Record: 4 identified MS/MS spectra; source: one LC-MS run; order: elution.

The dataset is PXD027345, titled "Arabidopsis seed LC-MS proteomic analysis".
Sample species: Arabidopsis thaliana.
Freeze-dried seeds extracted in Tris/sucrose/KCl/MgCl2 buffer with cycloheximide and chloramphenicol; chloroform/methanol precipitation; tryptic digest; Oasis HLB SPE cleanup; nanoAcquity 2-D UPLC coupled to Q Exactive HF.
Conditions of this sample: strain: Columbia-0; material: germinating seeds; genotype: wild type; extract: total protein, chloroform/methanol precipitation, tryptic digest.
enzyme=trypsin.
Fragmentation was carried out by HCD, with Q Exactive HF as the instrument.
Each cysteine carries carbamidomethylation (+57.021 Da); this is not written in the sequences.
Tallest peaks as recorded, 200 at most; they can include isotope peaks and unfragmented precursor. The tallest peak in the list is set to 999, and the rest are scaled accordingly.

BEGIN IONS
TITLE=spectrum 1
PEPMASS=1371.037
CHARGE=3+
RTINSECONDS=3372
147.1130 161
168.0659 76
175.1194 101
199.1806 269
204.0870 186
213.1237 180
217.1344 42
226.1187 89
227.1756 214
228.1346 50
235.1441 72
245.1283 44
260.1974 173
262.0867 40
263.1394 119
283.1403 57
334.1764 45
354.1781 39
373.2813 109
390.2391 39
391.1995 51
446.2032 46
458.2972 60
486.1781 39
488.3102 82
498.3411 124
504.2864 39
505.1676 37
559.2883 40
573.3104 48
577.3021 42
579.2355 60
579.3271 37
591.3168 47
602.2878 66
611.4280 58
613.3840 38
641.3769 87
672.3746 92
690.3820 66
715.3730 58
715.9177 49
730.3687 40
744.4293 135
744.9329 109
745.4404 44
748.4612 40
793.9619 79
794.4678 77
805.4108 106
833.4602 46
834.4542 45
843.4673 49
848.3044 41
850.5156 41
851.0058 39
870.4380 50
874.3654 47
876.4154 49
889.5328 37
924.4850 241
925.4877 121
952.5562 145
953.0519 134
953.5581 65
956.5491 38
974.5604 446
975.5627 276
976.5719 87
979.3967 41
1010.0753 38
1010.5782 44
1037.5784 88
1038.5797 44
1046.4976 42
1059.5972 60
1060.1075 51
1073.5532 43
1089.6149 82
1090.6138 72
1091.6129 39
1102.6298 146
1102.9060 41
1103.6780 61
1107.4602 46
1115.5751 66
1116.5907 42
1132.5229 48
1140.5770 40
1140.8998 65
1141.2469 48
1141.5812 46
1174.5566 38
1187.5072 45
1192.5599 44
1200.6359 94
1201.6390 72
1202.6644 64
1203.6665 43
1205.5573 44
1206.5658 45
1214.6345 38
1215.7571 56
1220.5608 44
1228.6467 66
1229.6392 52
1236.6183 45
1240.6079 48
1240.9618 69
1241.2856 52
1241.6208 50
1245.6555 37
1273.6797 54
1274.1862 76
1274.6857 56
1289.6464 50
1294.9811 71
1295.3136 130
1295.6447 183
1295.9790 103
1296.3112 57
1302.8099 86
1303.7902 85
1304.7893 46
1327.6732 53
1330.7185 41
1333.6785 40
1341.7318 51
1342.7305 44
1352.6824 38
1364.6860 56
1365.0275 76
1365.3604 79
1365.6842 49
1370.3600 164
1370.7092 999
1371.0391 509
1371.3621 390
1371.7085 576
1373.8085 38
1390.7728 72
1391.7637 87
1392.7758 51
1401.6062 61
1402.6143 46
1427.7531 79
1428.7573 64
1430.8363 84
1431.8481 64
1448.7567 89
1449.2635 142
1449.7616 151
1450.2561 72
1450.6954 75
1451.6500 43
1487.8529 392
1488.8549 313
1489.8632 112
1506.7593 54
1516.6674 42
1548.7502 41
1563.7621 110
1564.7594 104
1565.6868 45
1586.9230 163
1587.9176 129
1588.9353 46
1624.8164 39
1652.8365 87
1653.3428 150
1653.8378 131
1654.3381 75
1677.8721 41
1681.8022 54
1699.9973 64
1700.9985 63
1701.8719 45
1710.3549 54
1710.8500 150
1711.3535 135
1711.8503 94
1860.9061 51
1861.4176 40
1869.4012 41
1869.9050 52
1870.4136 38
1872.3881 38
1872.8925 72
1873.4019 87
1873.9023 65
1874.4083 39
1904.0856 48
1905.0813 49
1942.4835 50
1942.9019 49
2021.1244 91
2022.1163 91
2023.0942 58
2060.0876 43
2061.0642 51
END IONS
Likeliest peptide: IIYGGSVN(deam)GGNCKELGGQADVDGFLVGGASLKPEFIDIIK selected as M+2 [highly likely]
Calculated mass: 4108.0827 Da
Matched intensity: 41%
Interpreted peaks:
y1 147.1130
y2 260.1974
y3 373.2813
y4 488.3102
y6 748.4612
y8 974.5604
y12 1373.8085
y13 1430.8363
y13^2 715.9177
y14 1487.8529
y14^2 744.4293
y15 1586.9230
y15^2 793.9619
y16 1699.9973
y16^2 850.5156
y18 1904.0856
y18^2 952.5562
y19^2 1010.0753
y20^2 1059.5972
y25^2 1273.6797
y32^2 1652.8365
y33^2 1710.3549
y38^3 1294.9811
b2 227.1756
b3 390.2391
b5 504.2864
b6 591.3168
b7 690.3820
b8 805.4108
b15 1563.7621
b24^2 1205.5573
y8-H2O 956.5491
y33-NH3^2 1701.8719
b6-H2O 573.3104
b7-H2O 672.3746
a2 199.1806
precursor-NH3^3 1364.6860
int LGG 228.1346
int IYG 334.1764
int IYGG 391.1995
int PEFID 602.2878
y14^2 M+1 744.9329
y14^2 M+2 745.4404
y15^2 M+1 794.4678
y18^2 M+1 953.0519
y18^2 M+2 953.5581
y8 M+1 975.5627
y8 M+2 976.5719
y19^2 M+1 1010.5782
y20^2 M+1 1060.1075
y25^2 M+1 1274.1862
y25^2 M+2 1274.6857
y38^3 M+1 1295.3136
y38^3 M+2 1295.6447
y38^3 M+3 1295.9790
precursor-NH3^3 M+1 1365.0275
precursor-NH3^3 M+2 1365.3604
precursor-NH3^3 M+3 1365.6842
y13 M+1 1431.8481
y14 M+1 1488.8549
y14 M+2 1489.8632
b15 M+1 1564.7594
y15 M+1 1587.9176
y32^2 M+1 1653.3428
y32^2 M+2 1653.8378
y32^2 M+3 1654.3381
y16 M+1 1700.9985
y33^2 M+1 1710.8500
y33^2 M+2 1711.3535
y33^2 M+3 1711.8503
y18 M+1 1905.0813

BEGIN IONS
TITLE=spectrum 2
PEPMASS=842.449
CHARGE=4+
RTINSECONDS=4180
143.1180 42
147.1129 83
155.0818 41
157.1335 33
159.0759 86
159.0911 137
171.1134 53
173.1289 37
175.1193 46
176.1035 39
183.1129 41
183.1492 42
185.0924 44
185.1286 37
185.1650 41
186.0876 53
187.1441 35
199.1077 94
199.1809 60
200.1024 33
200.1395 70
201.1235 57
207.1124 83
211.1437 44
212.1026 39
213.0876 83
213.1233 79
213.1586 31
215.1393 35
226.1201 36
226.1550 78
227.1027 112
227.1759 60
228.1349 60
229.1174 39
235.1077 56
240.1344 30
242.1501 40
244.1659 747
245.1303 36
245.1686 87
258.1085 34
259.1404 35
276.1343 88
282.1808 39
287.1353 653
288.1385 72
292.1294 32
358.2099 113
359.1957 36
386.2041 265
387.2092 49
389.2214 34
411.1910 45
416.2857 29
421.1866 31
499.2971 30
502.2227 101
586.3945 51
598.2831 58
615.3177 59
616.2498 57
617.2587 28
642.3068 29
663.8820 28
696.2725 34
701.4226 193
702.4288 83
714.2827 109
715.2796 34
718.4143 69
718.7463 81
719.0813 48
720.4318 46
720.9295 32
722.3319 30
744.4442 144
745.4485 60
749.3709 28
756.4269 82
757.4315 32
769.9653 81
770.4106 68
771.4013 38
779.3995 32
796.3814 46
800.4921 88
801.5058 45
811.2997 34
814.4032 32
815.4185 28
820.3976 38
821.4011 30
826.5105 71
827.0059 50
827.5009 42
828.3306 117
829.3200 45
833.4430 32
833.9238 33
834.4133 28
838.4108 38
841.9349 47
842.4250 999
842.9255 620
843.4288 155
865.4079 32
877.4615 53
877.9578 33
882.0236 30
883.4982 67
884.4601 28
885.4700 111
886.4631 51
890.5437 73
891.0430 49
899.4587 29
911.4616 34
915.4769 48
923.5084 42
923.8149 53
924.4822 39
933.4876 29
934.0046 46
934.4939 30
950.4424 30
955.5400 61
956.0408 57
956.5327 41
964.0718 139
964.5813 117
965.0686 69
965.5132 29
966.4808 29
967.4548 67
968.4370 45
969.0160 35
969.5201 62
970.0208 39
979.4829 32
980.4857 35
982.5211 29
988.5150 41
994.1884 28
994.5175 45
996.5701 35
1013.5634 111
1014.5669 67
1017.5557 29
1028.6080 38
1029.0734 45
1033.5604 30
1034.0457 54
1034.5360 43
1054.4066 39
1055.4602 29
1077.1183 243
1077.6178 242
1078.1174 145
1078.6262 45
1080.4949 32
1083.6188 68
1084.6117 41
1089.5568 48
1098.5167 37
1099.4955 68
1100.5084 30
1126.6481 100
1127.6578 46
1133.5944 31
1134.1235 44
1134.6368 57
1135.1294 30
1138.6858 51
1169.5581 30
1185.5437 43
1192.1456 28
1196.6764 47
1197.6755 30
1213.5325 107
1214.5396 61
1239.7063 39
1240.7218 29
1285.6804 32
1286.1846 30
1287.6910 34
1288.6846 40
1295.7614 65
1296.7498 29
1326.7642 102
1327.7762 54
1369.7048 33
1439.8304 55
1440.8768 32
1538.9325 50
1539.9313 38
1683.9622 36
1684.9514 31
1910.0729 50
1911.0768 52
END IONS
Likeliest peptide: TGQVPDPTSTDNPEFQIVLSIIKEGLQVDPK selected as M+1 [almost certain]
Calculated mass: 3364.7402 Da
Matched intensity: 51%
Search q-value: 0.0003
Interpreted peaks:
y1 147.1129
y2 244.1659
y3 359.1957
y7 756.4269
y8 885.4700
y9 1013.5634
y10 1126.6481
y12 1326.7642
y12^2 663.8820
y13 1439.8304
y13^2 720.4318
y14 1538.9325
y14^2 769.9653
y15^2 826.5105
y16^2 890.5437
y17^2 964.0718
y18^2 1028.6080
y19^2 1077.1183
y19^3 718.4143
y20^2 1134.1235
y23^2 1285.6804
y25^3 923.5084
y27^3 994.1884
b2 159.0759
b3 287.1353
b4 386.2041
b6 598.2831
b8 796.3814
b11 1099.4955
b12 1213.5325
y2-H2O 226.1550
y16-NH3^2 882.0236
y17-NH3 1910.0729
y17-NH3^2 955.5400
b9-H2O 865.4079
b10-NH3 967.4548
a3 259.1404
a4 358.2099
a12 1185.5437
int GL-CO 143.1180
int GL 171.1134
int LS-CO 173.1289
int LS-H2O 183.1129
int PD-CO 185.0924
int IV-CO 185.1650
int GQ 186.0876
int PT 199.1077
int II-CO 199.1809
int QV-CO 200.1395
int LS 201.1235
int NP 212.1026
int PD 213.0876
int IV 213.1586
int PE 227.1027
int II 227.1759
int QV 228.1349
int QI 242.1501
int FQ 276.1343
int FQI 389.2214
int PDPT 411.1910
int PEFQI 615.3177
y2 M+1 245.1686
b3 M+1 288.1385
b4 M+1 387.2092
y19^3 M+1 718.7463
y19^3 M+2 719.0813
y13^2 M+1 720.9295
y7 M+1 757.4315
y15^2 M+1 827.0059
y15^2 M+2 827.5009
y16^2 M+1 891.0430
y17-NH3^2 M+1 956.0408
y17^2 M+1 964.5813
y27^3 M+1 994.5175
y9 M+1 1014.5669
y19^2 M+1 1077.6178
y19^2 M+2 1078.1174
y19^2 M+3 1078.6262
b11 M+1 1100.5084
y10 M+1 1127.6578
b12 M+1 1214.5396
y23^2 M+1 1286.1846
y12 M+1 1327.7762
y14 M+1 1539.9313
y17-NH3 M+1 1911.0768

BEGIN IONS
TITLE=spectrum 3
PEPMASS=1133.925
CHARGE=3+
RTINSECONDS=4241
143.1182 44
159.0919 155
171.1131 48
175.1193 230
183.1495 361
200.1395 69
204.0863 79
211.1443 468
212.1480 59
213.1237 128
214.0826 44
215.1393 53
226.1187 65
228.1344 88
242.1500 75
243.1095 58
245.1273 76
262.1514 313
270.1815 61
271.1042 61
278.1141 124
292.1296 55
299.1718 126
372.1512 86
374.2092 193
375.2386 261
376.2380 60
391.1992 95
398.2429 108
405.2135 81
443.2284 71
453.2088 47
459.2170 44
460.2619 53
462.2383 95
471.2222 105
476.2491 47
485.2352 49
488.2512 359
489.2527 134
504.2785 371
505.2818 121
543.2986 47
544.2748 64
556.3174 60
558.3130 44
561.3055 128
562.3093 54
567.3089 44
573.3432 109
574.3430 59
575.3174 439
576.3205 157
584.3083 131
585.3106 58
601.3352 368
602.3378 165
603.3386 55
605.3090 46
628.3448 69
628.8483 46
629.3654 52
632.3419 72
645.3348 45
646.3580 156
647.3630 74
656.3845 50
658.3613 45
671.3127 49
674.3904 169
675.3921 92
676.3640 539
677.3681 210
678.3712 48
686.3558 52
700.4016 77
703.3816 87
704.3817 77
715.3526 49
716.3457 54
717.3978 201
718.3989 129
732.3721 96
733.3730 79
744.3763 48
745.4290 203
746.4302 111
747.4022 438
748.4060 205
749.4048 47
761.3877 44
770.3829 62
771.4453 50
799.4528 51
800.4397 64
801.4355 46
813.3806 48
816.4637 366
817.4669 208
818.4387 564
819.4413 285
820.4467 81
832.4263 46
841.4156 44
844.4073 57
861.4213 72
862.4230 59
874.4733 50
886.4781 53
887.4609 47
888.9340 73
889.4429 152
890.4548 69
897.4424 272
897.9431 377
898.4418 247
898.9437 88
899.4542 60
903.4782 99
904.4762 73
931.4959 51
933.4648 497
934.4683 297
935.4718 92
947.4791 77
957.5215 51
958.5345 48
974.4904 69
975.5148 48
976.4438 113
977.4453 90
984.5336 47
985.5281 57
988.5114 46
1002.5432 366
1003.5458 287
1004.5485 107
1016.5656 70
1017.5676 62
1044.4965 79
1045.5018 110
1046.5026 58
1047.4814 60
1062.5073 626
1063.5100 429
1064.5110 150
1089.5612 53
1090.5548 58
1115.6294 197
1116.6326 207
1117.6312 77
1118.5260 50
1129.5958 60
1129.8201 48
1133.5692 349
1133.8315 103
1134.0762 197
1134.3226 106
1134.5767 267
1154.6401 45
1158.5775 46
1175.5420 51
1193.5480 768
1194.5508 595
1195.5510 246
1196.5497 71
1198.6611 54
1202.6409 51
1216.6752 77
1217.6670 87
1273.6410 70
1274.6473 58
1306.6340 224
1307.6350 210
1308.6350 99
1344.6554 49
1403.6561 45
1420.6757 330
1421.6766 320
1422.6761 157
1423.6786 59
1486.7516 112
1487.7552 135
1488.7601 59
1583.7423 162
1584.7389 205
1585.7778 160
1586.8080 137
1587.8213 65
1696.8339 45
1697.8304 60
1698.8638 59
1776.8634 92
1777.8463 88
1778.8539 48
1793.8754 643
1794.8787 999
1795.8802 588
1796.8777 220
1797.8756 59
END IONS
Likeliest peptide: VGIQYLAAWLTGSGSVPLYNLMEDAATAEISR selected as M+3 [almost certain]
Calculated mass: 3395.7071 Da
Matched intensity: 75%
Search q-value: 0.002
Interpreted peaks:
y1 175.1193
y2 262.1514
y3 375.2386
y4 504.2785
y5 575.3174
y6 676.3640
y7 747.4022
y8 818.4387
y9 933.4648
y10 1062.5073
y11 1193.5480
y12 1306.6340
y13 1420.6757
y14 1583.7423
y15 1696.8339
y16 1793.8754
y16^2 897.4424
b3 270.1815
b4 398.2429
b5 561.3055
b6 674.3904
b7 745.4290
b8 816.4637
b9 1002.5432
b10 1115.6294
b11 1216.6752
y2-NH3 245.1273
y10-H2O 1044.4965
y11-H2O 1175.5420
y13-NH3 1403.6561
y16-NH3 1776.8634
y16-NH3^2 888.9340
b5-H2O 543.2986
b5-NH3 544.2748
b6-H2O 656.3845
b9-H2O 984.5336
b11-H2O 1198.6611
b15-NH3 1487.7552
precursor^2 1698.8638
int GI-CO 143.1182
int GI 171.1131
int PL-CO 183.1495
int NL-CO 200.1395
int PL 211.1443
int LT 215.1393
int NL 228.1344
int IQ 242.1500
int YN 278.1141
int QY 292.1296
int GIQ 299.1718
int PLY 374.2092
int LYN 391.1992
int IQY 405.2135
int GIQY 462.2383
int QYLA 476.2491
int PLYN 488.2512
int PLYNL 601.3352
int PLYNLM 732.3721
imm. W 159.0919
int PL M+1 212.1480
int PLYN M+1 489.2527
y4 M+1 505.2818
b5 M+1 562.3093
y5 M+1 576.3205
int PLYNL M+1 602.3378
int PLYNL M+2 603.3386
b6 M+1 675.3921
y6 M+1 677.3681
y6 M+2 678.3712
int PLYNLM M+1 733.3730
b7 M+1 746.4302
y7 M+1 748.4060
y7 M+2 749.4048
b8 M+1 817.4669
y8 M+1 819.4413
y8 M+2 820.4467
y16-NH3^2 M+1 889.4429
y16^2 M+1 897.9431
y16^2 M+2 898.4418
y16^2 M+3 898.9437
y9 M+1 934.4683
y9 M+2 935.4718
b9-H2O M+1 985.5281
b9 M+1 1003.5458
b9 M+2 1004.5485
y10-H2O M+1 1045.5018
y10-H2O M+2 1046.5026
y10 M+1 1063.5100
y10 M+2 1064.5110
b10 M+1 1116.6326
b10 M+2 1117.6312
y11 M+1 1194.5508
y11 M+2 1195.5510
y11 M+3 1196.5497
y12 M+1 1307.6350
y12 M+2 1308.6350
y13 M+1 1421.6766
y13 M+2 1422.6761
y13 M+3 1423.6786
b15-NH3 M+1 1488.7601
y14 M+1 1584.7389
y15 M+1 1697.8304
y16 M+1 1794.8787
y16 M+2 1795.8802
y16 M+3 1796.8777

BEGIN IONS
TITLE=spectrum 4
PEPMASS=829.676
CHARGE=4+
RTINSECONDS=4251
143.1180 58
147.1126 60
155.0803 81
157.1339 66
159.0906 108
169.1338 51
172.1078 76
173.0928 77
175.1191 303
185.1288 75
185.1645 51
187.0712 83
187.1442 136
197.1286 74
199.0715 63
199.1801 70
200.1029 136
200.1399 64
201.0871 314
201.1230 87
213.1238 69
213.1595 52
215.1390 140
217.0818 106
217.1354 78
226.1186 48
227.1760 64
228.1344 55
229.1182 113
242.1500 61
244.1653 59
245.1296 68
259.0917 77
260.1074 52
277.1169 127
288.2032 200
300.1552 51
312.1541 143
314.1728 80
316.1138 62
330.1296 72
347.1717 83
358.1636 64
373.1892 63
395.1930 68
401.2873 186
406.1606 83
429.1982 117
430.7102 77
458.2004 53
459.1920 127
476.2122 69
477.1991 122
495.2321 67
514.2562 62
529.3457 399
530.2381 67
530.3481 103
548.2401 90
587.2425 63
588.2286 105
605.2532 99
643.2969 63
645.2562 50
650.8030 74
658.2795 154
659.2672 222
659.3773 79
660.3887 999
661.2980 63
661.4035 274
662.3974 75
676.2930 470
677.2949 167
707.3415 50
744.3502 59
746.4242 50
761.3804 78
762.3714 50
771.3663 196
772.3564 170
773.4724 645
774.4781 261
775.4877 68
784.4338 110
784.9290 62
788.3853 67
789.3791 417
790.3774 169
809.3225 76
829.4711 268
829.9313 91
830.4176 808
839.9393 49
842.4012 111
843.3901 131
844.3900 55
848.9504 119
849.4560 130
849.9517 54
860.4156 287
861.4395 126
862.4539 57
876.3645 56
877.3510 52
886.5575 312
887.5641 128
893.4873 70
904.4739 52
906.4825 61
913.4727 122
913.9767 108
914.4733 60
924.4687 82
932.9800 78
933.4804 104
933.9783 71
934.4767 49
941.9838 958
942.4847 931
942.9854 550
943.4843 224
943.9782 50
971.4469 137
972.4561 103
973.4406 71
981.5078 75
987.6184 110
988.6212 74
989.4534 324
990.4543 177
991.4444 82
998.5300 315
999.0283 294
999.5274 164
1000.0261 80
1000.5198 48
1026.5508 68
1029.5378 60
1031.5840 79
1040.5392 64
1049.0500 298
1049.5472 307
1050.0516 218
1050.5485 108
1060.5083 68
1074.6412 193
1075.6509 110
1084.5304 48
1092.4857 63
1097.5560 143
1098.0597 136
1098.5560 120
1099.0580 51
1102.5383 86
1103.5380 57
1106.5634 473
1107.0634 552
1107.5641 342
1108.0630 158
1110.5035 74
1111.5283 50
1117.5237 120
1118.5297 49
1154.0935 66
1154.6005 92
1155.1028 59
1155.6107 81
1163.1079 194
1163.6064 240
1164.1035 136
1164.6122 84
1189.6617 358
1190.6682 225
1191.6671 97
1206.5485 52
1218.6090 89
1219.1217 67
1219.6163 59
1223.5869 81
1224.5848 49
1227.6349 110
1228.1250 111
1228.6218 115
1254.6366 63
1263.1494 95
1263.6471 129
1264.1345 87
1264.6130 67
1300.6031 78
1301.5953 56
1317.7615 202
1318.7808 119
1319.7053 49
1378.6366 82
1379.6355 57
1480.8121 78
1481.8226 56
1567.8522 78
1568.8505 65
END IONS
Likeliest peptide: QAFEEAIAELDTLGEESYKDSTLIMQLLR selected as M+2 [almost certain]
Calculated mass: 3312.6435 Da
Matched intensity: 78%
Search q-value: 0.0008
Interpreted peaks:
y1 175.1191
y2 288.2032
y3 401.2873
y4 529.3457
y5 660.3887
y6 773.4724
y7 886.5575
y9 1074.6412
y10 1189.6617
y11 1317.7615
y11^2 659.3773
y12 1480.8121
y13 1567.8522
y13^2 784.4338
y14^2 848.9504
y15^2 913.4727
y16^2 941.9838
y17^2 998.5300
y18^2 1049.0500
y19^2 1106.5634
y20^2 1163.1079
y21^2 1227.6349
y22^2 1263.1494
b2 200.1029
b3 347.1717
b4 476.2122
b5 605.2532
b6 676.2930
b7 789.3791
b8 860.4156
b9 989.4534
b10 1102.5383
y14-H2O^2 839.9393
y15-H2O^2 904.4739
y16-H2O^2 932.9800
y16-NH3^2 933.4804
y18-NH3^2 1040.5392
y19-H2O^2 1097.5560
y20-H2O^2 1154.0935
y21-H2O^2 1218.6090
y22-NH3^2 1254.6366
b4-H2O 458.2004
b4-NH3 459.1920
b5-H2O 587.2425
b5-NH3 588.2286
b6-H2O 658.2795
b6-NH3 659.2672
b7-H2O 771.3663
b7-NH3 772.3564
b8-H2O 842.4012
b8-NH3 843.3901
b9-H2O 971.4469
b10-H2O 1084.5304
b12-H2O 1300.6031
a2 172.1078
a7 761.3804
int AI-CO 157.1339
int EA-CO 173.0928
int AI 185.1288
int GE 187.0712
int TL-CO 187.1442
int TL-H2O 197.1286
int DT-H2O 199.0715
int LI-CO 199.1801
int EA 201.0871
int LD-CO 201.1230
int TL 215.1390
int DT 217.0818
int IM-CO 217.1354
int LI 227.1760
int LD 229.1182
int QL 242.1500
int IM 245.1296
int EE 259.0917
int MQ 260.1074
int FE 277.1169
int LGE 300.1552
int EAI 314.1728
int GEE 316.1138
int EEA 330.1296
int ELD 358.1636
int IMQ 373.1892
int FEE 406.1606
int AELD 429.1982
int AFEE 477.1991
y4 M+1 530.3481
b6 M+1 677.2949
y6 M+1 774.4781
y6 M+2 775.4877
y13^2 M+1 784.9290
b7 M+1 790.3774
b8-NH3 M+1 844.3900
y14^2 M+1 849.4560
y14^2 M+2 849.9517
y7 M+1 887.5641
y15^2 M+1 913.9767
y15^2 M+2 914.4733
y16-NH3^2 M+1 933.9783
y16-NH3^2 M+2 934.4767
y16^2 M+1 942.4847
y16^2 M+2 942.9854
y16^2 M+3 943.4843
b9-H2O M+1 972.4561
b9 M+1 990.4543
y17^2 M+1 999.0283
y17^2 M+2 999.5274
y17^2 M+3 1000.0261
y18^2 M+1 1049.5472
y18^2 M+2 1050.0516
y18^2 M+3 1050.5485
y9 M+1 1075.6509
y19-H2O^2 M+1 1098.0597
y19-H2O^2 M+2 1098.5560
y19-H2O^2 M+3 1099.0580
b10 M+1 1103.5380
y19^2 M+1 1107.0634
y19^2 M+2 1107.5641
y19^2 M+3 1108.0630
y20-H2O^2 M+1 1154.6005
y20-H2O^2 M+2 1155.1028
y20-H2O^2 M+3 1155.6107
y20^2 M+1 1163.6064
y20^2 M+2 1164.1035
y20^2 M+3 1164.6122
y10 M+1 1190.6682
y10 M+2 1191.6671
y22^2 M+1 1263.6471
b12-H2O M+1 1301.5953
y12 M+1 1481.8226
y13 M+1 1568.8505